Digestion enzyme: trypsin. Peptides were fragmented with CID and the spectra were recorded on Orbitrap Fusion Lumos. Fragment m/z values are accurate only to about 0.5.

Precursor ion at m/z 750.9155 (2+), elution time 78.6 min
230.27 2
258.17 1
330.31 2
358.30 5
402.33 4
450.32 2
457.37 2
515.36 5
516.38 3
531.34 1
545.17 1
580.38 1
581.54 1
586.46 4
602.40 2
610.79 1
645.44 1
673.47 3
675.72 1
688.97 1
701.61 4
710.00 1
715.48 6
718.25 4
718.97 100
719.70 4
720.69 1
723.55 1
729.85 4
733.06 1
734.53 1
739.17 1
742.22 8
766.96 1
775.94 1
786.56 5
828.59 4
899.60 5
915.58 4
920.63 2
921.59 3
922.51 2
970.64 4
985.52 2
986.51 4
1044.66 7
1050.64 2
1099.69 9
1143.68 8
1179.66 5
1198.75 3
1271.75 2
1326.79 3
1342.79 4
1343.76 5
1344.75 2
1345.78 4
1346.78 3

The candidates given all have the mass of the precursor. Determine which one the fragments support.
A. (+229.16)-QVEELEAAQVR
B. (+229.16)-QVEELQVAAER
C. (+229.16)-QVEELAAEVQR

(C)
Matched b and y ions by option: 13 for A, 12 for B and 18 for C.

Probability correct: 99%
Interpreted peaks:
| m/z | ion |
|---|---|
| 358.30 | b1 |
| 402.33 | y3 |
| 457.37 | b2 |
| 531.34 | y4 |
| 586.46 | b3 |
| 673.47 | y6 |
| 715.48 | b4 |
| 742.22 | p-H2O++ |
| 786.56 | y7 |
| 828.59 | b5 |
| 899.60 | b6 |
| 915.58 | y8 |
| 970.64 | b7 |
| 1044.66 | y9 |
| 1099.69 | b8 |
| 1143.68 | y10 |
| 1198.75 | b9 |
| 1326.79 | b10 |